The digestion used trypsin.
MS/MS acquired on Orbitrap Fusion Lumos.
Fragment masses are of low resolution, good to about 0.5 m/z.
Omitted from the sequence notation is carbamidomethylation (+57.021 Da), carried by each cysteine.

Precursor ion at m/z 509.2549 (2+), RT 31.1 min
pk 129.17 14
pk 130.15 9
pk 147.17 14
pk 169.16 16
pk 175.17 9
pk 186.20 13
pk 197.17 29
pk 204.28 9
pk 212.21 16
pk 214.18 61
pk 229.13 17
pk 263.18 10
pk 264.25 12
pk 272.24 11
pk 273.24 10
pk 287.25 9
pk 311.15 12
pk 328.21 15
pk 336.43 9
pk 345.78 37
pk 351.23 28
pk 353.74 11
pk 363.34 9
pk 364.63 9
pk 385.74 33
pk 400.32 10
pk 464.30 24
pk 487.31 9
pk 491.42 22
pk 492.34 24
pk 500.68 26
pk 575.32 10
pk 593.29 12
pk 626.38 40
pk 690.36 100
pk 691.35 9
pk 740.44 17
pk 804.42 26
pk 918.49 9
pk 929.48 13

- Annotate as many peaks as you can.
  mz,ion
147.17,y1 +K
204.28,y2 +G
351.23,y3 +M[+15.9949]
464.30,y4 +I
593.29,y5 +E
690.36,y6 +P
345.78,y6^2+
804.42,y7 +N
918.49,y8 +N
214.18,b2 +VN
328.21,b3 +N
129.17,y1-H2O
575.32,y5-H2O
197.17,b2-NH3
311.15,b3-NH3
186.20,a2 or y2-H2O
691.35,y6 iso1

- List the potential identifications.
  VNNPEIM[+15.9949]GK, almost certain, 99%